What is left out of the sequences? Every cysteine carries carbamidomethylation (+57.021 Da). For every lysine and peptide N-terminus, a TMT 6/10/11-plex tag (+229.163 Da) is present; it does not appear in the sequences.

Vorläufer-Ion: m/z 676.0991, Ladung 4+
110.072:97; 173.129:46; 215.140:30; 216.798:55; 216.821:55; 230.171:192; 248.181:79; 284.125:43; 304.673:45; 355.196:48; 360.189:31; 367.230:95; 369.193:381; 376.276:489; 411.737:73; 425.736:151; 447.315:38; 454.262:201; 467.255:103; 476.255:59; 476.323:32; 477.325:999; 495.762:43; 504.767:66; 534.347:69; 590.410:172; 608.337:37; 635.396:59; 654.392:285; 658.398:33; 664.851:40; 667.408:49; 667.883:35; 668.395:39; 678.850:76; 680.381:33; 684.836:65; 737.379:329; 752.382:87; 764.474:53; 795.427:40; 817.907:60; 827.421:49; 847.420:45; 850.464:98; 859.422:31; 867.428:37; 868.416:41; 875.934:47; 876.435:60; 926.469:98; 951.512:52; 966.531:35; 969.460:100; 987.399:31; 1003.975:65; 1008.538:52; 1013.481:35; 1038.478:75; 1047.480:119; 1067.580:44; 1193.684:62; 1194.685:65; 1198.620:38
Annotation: imm. H (110.072); internal IT (215.140); intact tag (230.171); internal PGE (284.125); b4++ (304.673); b5-H2O++ (360.189); b1 (367.230); b5++ (369.193); y1 (376.276); b6++ (425.736); b2 (454.262); b7-H2O++ (467.255); b7++ (476.255); y2 (477.325); b8-H2O++ (495.762); b8++ (504.767); y3 (590.410); b4 (608.337); b12++ (678.850); b5 (737.379); b13++ (752.382); y5 (764.474); b14++ (817.907); y14++ (847.420); b6 (850.464); b15-H2O++ (859.422); y15-NH3++ (867.428); y15++ (875.934); y15++ isotope (876.435); y16++ (926.469); b7 (951.512); y7 (966.531); b17++ (969.460); b18-H2O++ (1003.975); b8 (1008.538); b19-H2O++ (1047.480); y8 (1067.580); y9 (1198.620)
Peptide: HSPGEITGPGGHFMTSDSSLTK
ID confidence: 0.99
Modifications: only the fixed ones
Calculated monoisotopic mass: 2700.3583 Da
Precursor mass error: +3.3 ppm
Share of listed intensity explained: 76%
Bonds covered: 15 of 21
Measured neutral mass: 2700.367 Da
Residues the ladder does not order: P3-G4, P9-H12, S16-D17

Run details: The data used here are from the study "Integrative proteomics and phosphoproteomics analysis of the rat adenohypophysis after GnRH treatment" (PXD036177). The sample originates from Rattus norvegicus. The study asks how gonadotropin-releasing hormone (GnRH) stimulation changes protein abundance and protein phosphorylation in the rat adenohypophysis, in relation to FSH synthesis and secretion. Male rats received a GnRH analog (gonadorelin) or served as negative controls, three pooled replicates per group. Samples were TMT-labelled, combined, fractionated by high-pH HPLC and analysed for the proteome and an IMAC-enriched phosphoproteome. Sample details: material: adenohypophysis; multiplexed conditions: negative control and GnRH (gonadorelin) treated. Proteolysis was carried out with trypsin. The spectra come from Q Exactive HF, and fragmentation was by HCD.